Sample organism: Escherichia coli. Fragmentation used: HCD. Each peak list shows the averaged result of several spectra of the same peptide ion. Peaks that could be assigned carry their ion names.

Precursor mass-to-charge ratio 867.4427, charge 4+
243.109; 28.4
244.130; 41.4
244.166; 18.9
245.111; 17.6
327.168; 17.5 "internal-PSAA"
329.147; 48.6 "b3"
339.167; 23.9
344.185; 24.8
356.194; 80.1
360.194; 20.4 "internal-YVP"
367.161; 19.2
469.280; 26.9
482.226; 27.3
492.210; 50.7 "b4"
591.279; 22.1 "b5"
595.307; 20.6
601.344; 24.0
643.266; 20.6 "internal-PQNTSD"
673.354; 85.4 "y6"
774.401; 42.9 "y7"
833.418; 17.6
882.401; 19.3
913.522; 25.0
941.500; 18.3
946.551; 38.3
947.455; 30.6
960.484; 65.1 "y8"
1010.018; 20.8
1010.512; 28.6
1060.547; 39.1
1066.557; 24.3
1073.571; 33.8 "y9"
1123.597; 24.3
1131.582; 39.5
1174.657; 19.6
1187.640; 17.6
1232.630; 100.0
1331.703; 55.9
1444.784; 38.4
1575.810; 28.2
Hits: {"DVNYVPQNTSDAPAIPSAALQQLIWTPVDQSK": "90%"}
Modified residues: none
Chemical formula: C154H240N40O51
Matched intensity: 30%
Bond coverage: 7 of 31